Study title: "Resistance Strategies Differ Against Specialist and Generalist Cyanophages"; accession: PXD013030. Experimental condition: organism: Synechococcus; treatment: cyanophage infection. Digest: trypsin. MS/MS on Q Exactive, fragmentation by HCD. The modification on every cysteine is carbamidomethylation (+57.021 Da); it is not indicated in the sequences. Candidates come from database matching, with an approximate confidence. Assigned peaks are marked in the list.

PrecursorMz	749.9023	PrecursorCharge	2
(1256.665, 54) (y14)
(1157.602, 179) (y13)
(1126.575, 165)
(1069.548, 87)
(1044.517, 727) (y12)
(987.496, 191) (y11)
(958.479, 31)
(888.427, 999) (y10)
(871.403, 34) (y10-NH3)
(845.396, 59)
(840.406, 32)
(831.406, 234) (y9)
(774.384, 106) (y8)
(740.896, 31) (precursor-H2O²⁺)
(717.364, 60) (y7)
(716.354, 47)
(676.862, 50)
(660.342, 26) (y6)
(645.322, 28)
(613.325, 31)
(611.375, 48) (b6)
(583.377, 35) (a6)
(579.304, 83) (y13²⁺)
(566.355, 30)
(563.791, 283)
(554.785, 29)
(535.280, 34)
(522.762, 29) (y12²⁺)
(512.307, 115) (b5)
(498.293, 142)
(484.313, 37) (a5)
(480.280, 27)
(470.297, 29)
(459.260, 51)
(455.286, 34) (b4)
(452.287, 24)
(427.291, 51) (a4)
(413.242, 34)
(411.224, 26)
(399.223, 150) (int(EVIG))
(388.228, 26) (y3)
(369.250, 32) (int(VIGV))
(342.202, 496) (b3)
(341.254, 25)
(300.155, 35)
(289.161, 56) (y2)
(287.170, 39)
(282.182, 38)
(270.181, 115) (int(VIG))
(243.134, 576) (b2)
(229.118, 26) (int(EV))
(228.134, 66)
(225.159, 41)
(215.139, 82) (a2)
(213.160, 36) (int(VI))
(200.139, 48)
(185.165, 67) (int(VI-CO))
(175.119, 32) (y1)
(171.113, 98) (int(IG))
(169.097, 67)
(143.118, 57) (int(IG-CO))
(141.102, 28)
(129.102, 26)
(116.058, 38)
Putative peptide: IEVIGVGGGGSNAVNR 99%
Mods: none
Calculated monoisotopic mass: 1497.7900 Da
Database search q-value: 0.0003
Precursor neutral mass: 1497.790 Da